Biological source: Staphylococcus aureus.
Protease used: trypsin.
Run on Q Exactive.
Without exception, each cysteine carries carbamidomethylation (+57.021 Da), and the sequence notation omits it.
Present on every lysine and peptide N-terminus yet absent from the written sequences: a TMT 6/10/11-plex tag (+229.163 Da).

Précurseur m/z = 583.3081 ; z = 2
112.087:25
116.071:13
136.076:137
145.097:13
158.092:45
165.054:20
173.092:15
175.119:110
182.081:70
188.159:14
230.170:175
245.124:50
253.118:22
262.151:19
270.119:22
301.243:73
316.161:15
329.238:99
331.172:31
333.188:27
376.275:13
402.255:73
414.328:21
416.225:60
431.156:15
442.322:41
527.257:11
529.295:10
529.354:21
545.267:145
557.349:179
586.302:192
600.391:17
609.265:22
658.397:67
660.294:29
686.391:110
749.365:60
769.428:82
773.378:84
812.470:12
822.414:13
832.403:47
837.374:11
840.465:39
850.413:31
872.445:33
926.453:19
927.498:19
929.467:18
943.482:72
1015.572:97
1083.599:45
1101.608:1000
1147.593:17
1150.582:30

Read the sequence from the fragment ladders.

In neutral form, the 2+ precursor at m/z 583.3081 has a mass of 1164.602 Da.

Start at 19.018 (water plus a proton) and follow the y series from the C-terminus:
y1 175.119: +156.101 = R
y2 262.151: +87.032 = S
y3 333.188: +71.037 = A
y5 609.265: +276.077 = perhaps E + M(+15.99) (order unknown)
y7 837.374: +228.109 = perhaps D + L/I, or E + V, or M + P (order unknown)
Step from the final y ion to the whole peptide (MH+): 328.23 = V with the terminal +229.16

Reading from the N-terminal end, the b series starts at a proton (1.007):
b1 329.238: +328.231 = V with the terminal +229.16
b2 442.322: +113.084 = L/I
b3 557.349: +115.027 = D
b4 686.391: +129.042 = E

Joining the ladders at b 686.391 and y 333.188: 147.04 = M(+15.99)

Peptide matched to the spectrum: VIDEM(ox)ASR, computed mass 1164.601 Da. Caveat: nothing in these steps tells L from I.

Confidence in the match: firm
Ion assignments: 112.087 (imm R-NH3); 158.092 (y1-NH3); 175.119 (y1); 230.170 (whole tag); 245.124 (y2-NH3); 262.151 (y2); 301.243 (a1); 316.161 (y3-NH3); 329.238 (b1); 333.188 (y3); 414.328 (a2); 416.225 (y4-CH4SO); 442.322 (b2); 529.354 (a3); 545.267 (y5-CH4SO); 557.349 (b3); 609.265 (y5); 658.397 (a4); 660.294 (y6-CH4SO); 686.391 (b4); 769.428 (b5-CH4SO); 773.378 (y7-CH4SO); 837.374 (y7); 840.465 (b6-CH4SO); 927.498 (b7-CH4SO)